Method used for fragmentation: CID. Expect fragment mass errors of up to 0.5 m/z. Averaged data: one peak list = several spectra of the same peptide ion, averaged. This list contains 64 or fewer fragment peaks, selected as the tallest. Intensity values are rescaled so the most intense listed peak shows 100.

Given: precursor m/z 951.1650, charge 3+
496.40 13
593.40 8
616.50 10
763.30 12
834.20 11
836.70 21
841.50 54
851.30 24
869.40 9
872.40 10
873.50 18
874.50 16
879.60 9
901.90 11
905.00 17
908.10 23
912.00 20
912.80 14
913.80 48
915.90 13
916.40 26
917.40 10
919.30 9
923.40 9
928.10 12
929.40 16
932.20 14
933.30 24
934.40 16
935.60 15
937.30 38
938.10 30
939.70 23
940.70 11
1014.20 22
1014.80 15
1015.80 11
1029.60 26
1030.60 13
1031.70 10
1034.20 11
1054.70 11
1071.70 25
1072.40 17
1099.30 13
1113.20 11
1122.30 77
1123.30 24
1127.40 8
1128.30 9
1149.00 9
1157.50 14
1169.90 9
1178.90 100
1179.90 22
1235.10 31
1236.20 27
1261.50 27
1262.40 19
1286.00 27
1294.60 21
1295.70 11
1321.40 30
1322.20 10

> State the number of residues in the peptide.
Residues: 29.

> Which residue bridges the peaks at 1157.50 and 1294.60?
Measured gap 137.10 versus residue mass 137.06: a match to histidine (H).

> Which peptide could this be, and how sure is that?
  IPATLITDSMAAAAMVHQGVSAVVVGADR	0.99

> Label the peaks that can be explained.
y6 616.50
y9 873.50
y11 1029.60
y12 1157.50
y13 1294.60
y15++ 763.30
y17++ 834.20
y18++ 869.40
y19++ 905.00
y21++ 1014.20
y22++ 1071.70
y23++ 1122.30
y24++ 1178.90
y25++ 1235.10
y26++ 1286.00
y27++ 1321.40
y28+++ 913.80
b5 496.40
b18++ 912.00
y11 isotope 1030.60
y13 isotope 1295.70